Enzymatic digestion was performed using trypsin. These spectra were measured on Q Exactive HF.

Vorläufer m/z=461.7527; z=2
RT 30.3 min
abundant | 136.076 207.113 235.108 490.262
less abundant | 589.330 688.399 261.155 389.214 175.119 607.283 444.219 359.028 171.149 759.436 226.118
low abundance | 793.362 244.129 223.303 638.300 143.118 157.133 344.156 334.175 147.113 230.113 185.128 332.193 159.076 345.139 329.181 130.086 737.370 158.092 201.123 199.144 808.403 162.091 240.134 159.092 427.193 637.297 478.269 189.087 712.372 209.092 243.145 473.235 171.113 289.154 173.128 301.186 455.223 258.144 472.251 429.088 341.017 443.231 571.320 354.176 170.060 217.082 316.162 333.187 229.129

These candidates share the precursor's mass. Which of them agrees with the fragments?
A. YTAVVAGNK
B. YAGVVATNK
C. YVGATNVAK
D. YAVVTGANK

D. The counts of b and y ions that match are 4 for A, 6 for B, 2 for C and 10 for D.

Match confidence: 0.99
Labelled peaks: 130.09: y1-NH3, 136.08: immonium Y, 143.12: int(AV-CO), 147.11: y1, 159.08: int(TG), 171.11: int(AV), 171.15: int(VV-CO), 173.13: int(VT-CO), 199.14: int(VV), 201.12: int(VT), 207.11: a2, 230.11: int(TGA), 235.11: b2, 240.13: int(VTG-H2O), 243.15: y2-H2O, 244.13: y2-NH3, 258.14: int(VTG), 261.16: y2, 316.16: b3-H2O, 329.18: int(VTGA), 332.19: y3, 334.18: b3, 344.16: int(TGAN), 389.21: y4, 472.25: y5-H2O, 473.24: y5-NH3, 490.26: y5, 571.32: y6-H2O, 589.33: y6, 688.40: y7, 759.44: y8